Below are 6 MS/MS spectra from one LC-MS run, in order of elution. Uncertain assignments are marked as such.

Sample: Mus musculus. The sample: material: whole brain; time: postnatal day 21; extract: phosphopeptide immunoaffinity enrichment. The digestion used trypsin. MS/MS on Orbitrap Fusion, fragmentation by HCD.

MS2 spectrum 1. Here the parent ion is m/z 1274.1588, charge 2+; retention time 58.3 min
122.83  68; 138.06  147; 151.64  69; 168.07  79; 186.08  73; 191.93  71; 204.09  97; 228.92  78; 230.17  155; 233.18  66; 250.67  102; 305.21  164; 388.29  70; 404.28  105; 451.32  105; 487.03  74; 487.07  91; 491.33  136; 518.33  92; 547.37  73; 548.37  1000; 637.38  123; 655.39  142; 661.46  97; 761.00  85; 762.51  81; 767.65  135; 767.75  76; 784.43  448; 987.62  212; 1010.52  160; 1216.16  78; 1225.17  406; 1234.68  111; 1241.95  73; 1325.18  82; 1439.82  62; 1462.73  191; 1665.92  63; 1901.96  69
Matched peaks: 451.32 (y1 +K(+304.21)); 548.37 (y2 +P); 661.46 (y3 +I); 762.51 (y4 +T); 987.62 (y7 +PGA); 404.28 (b1 +(+304.21)-V); 518.33 (b2 +N); 655.39 (b3 +H); 784.43 (b4 +E); 1010.52 (b6 +PE); 1439.82 (y13-H3PO4); 1665.92 (y15-H3PO4); 637.38 (b3-H2O); 1462.73 (b12-H3PO4); 1901.96 (b17-H3PO4); 1225.17 (prec-H3PO4²⁺); 305.21 (tag ion)
Interpretation: (+304.21)-VNHEPEPASGAS(+79.97)PGATIPK(+304.21)
Certainty: 85%
Other possibilities: (+304.21)-VNHEPEPAS(+79.97)GASPGATIPK(+304.21), probability 10%
The doubt is over which residue is modified.
Mass error: +0.1 ppm
Protein match: Myc box-dependent-interacting protein 1 (Bin1, O08539)
Protein positions: 313-331

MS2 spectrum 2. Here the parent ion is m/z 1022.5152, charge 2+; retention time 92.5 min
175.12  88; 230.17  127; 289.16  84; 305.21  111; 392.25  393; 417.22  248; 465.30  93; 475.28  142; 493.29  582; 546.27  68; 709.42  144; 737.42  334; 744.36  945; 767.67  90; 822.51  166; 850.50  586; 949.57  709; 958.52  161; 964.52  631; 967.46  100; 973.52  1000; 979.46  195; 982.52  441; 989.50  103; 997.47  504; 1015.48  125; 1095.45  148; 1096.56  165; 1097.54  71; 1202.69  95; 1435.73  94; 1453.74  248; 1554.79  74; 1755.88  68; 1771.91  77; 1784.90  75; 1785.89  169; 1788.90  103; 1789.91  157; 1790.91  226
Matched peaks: 175.12 (y1 +R); 289.16 (y3 +GG); 417.22 (y4 +Q); 546.27 (y5 +E); 744.36 (y7 +PT); 1095.45 (y10 +PSS(+79.97)); 392.25 (b1 +(+304.21)-S); 493.29 (b2 +T); 737.42 (b4 +PF); 850.50 (b5 +I); 949.57 (b6 +V); 997.47 (y10-H3PO4); 1453.74 (y14-H3PO4); 1554.79 (y15-H3PO4); 475.28 (b2-H2O); 1771.91 (b15-H3PO4); 465.30 (a2); 709.42 (a4); 822.51 (a5); 973.52 (prec-H3PO4²⁺); 305.21 (tag ion)
Interpretation: (+304.21)-STPFIVPSS(+79.97)PTEQGGR
Certainty: 90%
Other possibilities: (+304.21)-STPFIVPS(+79.97)SPTEQGGR, probability 10%
The doubt is over which residue is modified.
Mass error: +7.8 ppm

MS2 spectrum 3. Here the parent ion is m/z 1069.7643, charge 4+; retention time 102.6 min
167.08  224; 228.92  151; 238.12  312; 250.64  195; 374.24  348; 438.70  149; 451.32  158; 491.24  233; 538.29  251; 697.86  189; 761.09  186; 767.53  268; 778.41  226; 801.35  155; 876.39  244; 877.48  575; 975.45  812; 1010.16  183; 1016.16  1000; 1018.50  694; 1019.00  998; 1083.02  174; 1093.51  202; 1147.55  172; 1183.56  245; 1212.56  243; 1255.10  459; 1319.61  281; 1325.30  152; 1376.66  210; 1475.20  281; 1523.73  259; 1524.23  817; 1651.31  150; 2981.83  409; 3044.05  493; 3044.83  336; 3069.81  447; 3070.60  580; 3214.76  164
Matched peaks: 697.86 (y13²⁺); 1523.73 (y14 +E); 1018.50 (y20²⁺); 1083.02 (y21²⁺ +E); 1147.55 (y22²⁺ +E); 1255.10 (y25²⁺ +GSA); 1319.61 (y26²⁺ +E); 1475.20 (y29²⁺ +PTL); 1016.16 (y30³⁺ +P); 1651.31 (y33²⁺ +PSA); 876.39 (b5); 975.45 (b6 +V); 801.35 (b4-H2O); 778.41 (b5-H3PO4); 877.48 (b6-H3PO4); 1212.56 (b9-H2O); 538.29 (int. PPTLE); 1019.00 (y20²⁺+i)
Interpretation: (+304.21)-S(+79.97)PSYGVPSAPPTLEGSAEEPFPGGGEGPRPGPSSEQLNR
Certainty: 90%
Mass error: +4.6 ppm
Protein match: Mitochondrial outer membrane protein SLC25A46 (Slc25a46, Q9CQS4)
Protein positions: 61-99

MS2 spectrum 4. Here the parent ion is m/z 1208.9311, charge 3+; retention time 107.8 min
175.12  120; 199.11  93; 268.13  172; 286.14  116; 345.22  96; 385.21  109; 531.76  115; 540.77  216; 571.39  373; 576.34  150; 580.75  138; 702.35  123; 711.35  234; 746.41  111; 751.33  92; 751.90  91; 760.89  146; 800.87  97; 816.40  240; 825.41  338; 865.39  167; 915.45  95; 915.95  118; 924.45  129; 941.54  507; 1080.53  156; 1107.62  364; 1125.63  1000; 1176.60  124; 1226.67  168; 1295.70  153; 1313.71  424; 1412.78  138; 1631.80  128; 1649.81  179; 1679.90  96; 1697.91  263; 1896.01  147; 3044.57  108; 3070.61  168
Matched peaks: 175.12 (y1 +R); 345.22 (y3 +GL); 571.39 (y5 +LL); 941.54 (y9); 1125.63 (y11 +PS); 1226.67 (y12 +T); 1313.71 (y13 +S); 1412.78 (y14 +V); 1697.91 (y17 +PST); 1896.01 (y19 +PT); 1176.60 (y24²⁺); 576.34 (b2 +(+304.21)-RD); 580.75 (b7²⁺); 751.33 (b11²⁺); 800.87 (b12²⁺ +V); 865.39 (b13²⁺ +E); 1107.62 (y11-H2O); 1295.70 (y13-H2O); 1679.90 (y17-H2O); 746.41 (b4-H3PO4); 531.76 (b7-H3PO4²⁺); 702.35 (b11-H3PO4²⁺); 1631.80 (b13-H3PO4); 816.40 (b13-H3PO4²⁺); 915.45 (b15-H3PO4²⁺); 199.11 (int. PT); 268.13 (int. GVE-H2O); 286.14 (int. GVE); 385.21 (int. PSTV); 915.95 (b15-H3PO4²⁺+i)
Interpretation: (+304.21)-RDTS(+79.97)SNDINGGVEPTPSTVSTPSPSADLLGLR
Certainty: 55%
Other possibilities: (+304.21)-RDTSS(+79.97)NDINGGVEPTPSTVSTPSPSADLLGLR, probability 30%; (+304.21)-RDT(+79.97)SSNDINGGVEPTPSTVSTPSPSADLLGLR, probability 15%
The doubt is over which residue is modified.
Protein match: AP-2 complex subunit alpha-1 (Ap2a1, P17426)
Protein positions: 633-664

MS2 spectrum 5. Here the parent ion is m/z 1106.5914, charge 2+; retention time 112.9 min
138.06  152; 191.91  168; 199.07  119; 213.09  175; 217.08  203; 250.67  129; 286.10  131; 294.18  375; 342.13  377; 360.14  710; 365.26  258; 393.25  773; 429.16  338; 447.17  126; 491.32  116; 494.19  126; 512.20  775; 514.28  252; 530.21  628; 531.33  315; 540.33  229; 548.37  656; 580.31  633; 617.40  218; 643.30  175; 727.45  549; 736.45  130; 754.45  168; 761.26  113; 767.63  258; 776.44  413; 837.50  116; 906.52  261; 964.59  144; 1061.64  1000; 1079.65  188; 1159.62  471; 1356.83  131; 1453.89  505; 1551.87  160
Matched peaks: 548.37 (y2 +PK(+304.21)); 1159.62 (y7); 1551.87 (y11); 776.44 (y11²⁺); 360.14 (b3 +(+42.01)-TSE); 447.17 (b4 +S); 617.40 (y3-H3PO4); 754.45 (y4-H3PO4); 964.59 (y6-H3PO4); 1061.64 (y7-H3PO4); 1356.83 (y10-H3PO4); 1453.89 (y11-H3PO4); 727.45 (y11-H3PO4²⁺); 213.09 (b2-H2O); 342.13 (b3-H2O); 429.16 (b4-H2O); 530.21 (b5-H2O); 643.30 (b6-H2O); 199.07 (int. SE-H2O); 217.08 (int. SE); 294.18 (int. PPV); 393.25 (int. PPVV)
Interpretation: (+42.01)-TSESTLPPVVPPLHS(+79.97)PK(+304.21)
Certainty: 99%
Mass error: +7.7 ppm
Protein match: Cold shock domain-containing protein C2 (Csdc2, Q91YQ3)
Protein positions: 2-18

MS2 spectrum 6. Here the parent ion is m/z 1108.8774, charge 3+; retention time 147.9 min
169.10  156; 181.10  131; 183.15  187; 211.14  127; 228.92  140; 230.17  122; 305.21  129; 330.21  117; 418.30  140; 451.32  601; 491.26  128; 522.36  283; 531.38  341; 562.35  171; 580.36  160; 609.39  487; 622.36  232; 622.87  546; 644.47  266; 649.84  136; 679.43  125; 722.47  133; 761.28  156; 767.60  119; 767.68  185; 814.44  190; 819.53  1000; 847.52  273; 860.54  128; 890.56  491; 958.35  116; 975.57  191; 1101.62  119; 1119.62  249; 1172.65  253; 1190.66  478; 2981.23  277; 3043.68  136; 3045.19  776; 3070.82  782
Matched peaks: 451.32 (y1 +K(+304.21)); 522.36 (y2 +A); 609.39 (y3 +S); 722.47 (y4 +L); 819.53 (y5 +P); 890.56 (y6 +A); 418.30 (b1 +(+304.21)-L); 531.38 (b2 +I); 644.47 (b3 +L); 860.54 (b5 +TD); 1101.62 (b8-NH3); 1172.65 (b9-NH3); 305.21 (tag ion)
Interpretation: (+304.21)-LILTDNGSAPTFC(+57.02)S(+79.97)DDEDVAPLSAK(+304.21)
Certainty: 45%
Other possibilities: (+304.21)-LILTDNGSAPT(+79.97)FC(+57.02)SDDEDVAPLSAK(+304.21), probability 30%; (+304.21)-LILTDNGS(+79.97)APTFC(+57.02)SDDEDVAPLSAK(+304.21), probability 10%
The doubt is over which residue is modified.
Protein match: Protein FAM193A (Fam193a, Q8CGI1)
Protein positions: 280-304